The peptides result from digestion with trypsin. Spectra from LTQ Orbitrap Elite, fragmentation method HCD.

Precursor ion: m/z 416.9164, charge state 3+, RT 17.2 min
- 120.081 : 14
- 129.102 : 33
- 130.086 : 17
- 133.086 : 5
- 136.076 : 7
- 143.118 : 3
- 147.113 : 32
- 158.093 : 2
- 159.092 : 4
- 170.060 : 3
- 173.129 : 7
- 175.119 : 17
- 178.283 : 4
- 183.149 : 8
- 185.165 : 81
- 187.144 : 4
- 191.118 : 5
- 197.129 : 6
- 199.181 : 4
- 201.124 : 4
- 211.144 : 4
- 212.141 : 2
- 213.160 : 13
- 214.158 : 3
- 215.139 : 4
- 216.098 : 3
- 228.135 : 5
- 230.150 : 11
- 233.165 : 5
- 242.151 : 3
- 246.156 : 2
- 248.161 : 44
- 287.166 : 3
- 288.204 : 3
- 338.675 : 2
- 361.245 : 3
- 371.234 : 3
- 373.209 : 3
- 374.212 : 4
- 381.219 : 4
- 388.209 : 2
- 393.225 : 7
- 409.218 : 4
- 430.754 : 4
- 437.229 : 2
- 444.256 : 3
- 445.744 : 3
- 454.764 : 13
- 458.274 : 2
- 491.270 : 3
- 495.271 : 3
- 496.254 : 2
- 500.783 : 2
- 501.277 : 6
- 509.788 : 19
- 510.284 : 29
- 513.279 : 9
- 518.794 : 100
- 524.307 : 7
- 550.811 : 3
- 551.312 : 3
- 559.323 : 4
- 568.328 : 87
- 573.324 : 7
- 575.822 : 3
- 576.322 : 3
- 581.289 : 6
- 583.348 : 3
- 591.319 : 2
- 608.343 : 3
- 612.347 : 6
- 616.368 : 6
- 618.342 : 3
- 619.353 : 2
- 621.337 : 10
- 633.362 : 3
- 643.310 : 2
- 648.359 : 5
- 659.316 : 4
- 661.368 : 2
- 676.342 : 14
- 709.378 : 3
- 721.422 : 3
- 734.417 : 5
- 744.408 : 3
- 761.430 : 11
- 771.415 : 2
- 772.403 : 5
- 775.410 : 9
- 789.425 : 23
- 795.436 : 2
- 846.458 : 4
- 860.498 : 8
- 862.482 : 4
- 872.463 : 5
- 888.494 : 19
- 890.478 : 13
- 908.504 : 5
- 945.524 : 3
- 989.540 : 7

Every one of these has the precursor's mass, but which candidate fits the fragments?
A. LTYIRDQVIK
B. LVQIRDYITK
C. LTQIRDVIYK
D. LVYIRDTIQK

LVQIRDYITK, choice B.

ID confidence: secure
Annotated peaks: [(147.113, "y1"), (248.161, "y2"), (361.245, "y3"), (524.307, "y4"), (795.436, "y6"), (454.764, "y7(2+)"), (518.794, "y8(2+)"), (568.328, "y9(2+)"), (213.160, "b2"), (888.494, "b7"), (129.102, "y1-18"), (130.086, "y1-17"), (230.150, "y2-18"), (509.788, "y8-18(2+)"), (510.284, "y8-17(2+)"), (559.323, "y9-18(2+)"), (185.165, "a2"), (860.498, "a7"), (187.144, "int IT-28"), (197.129, "int IT-18"), (215.139, "int IT"), (228.135, "int VQ"), (242.151, "int QI"), (513.279, "int QIRD"), (136.076, "Imm-Y")]